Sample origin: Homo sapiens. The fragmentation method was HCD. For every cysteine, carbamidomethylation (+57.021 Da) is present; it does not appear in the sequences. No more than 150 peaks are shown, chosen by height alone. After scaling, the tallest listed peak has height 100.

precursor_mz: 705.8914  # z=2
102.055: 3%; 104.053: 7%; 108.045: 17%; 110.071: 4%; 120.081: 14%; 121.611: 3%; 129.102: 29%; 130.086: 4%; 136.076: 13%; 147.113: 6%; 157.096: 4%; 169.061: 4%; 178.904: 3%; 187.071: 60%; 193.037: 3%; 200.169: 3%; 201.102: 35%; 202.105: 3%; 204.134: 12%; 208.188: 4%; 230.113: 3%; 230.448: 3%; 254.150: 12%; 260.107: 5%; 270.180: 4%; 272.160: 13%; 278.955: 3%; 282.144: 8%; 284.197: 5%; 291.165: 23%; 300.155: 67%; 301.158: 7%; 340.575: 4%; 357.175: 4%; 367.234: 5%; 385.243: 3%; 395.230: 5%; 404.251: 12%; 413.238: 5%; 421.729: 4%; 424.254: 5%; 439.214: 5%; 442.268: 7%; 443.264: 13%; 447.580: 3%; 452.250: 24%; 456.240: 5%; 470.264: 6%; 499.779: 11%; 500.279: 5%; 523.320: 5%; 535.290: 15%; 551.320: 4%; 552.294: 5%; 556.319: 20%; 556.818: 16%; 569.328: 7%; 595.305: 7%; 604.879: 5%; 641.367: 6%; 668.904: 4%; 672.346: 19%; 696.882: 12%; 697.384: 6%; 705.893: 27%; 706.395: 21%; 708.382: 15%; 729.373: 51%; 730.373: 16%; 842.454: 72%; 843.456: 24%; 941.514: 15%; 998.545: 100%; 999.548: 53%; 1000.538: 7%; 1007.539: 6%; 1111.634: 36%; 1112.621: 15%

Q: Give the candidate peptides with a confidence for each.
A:
- EGLLGVLGHMLSGK (0.99)

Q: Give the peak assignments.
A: [(147.113, "y1"), (204.134, "y2"), (291.165, "y3"), (404.251, "y4"), (535.290, "y5"), (672.346, "y6"), (729.373, "y7"), (842.454, "y8"), (421.729, "y8^2"), (941.514, "y9"), (998.545, "y10"), (499.779, "y10^2"), (1111.634, "y11"), (556.319, "y11^2"), (641.367, "y13^2"), (187.071, "b2"), (300.155, "b3"), (413.238, "b4"), (470.264, "b5"), (569.328, "b6"), (1007.539, "b10"), (129.102, "y1-H2O"), (130.086, "y1-NH3"), (169.061, "b2-H2O"), (282.144, "b3-H2O"), (395.230, "b4-H2O"), (452.250, "b5-H2O"), (551.320, "b6-H2O"), (102.055, "a1"), (272.160, "a3"), (385.243, "a4"), (442.268, "a5"), (696.882, "prec-H2O^2"), (705.893, "prec^2"), (157.096, "int. GV"), (270.180, "int. LGV"), (284.197, "int. GLL"), (439.214, "int. LGHM"), (104.053, "immonium M"), (110.071, "immonium H"), (301.158, "b3+i"), (500.279, "y10^2+i"), (556.818, "y11^2+i"), (697.384, "prec-H2O^2+i"), (706.395, "prec^2+i"), (730.373, "y7+i"), (843.456, "y8+i"), (999.548, "y10+i")]

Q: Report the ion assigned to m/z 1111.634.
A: The peak at m/z 1111.634 belongs to y11, i.e. the last 11 residues (LGVLGHMLSGK), charge 1+.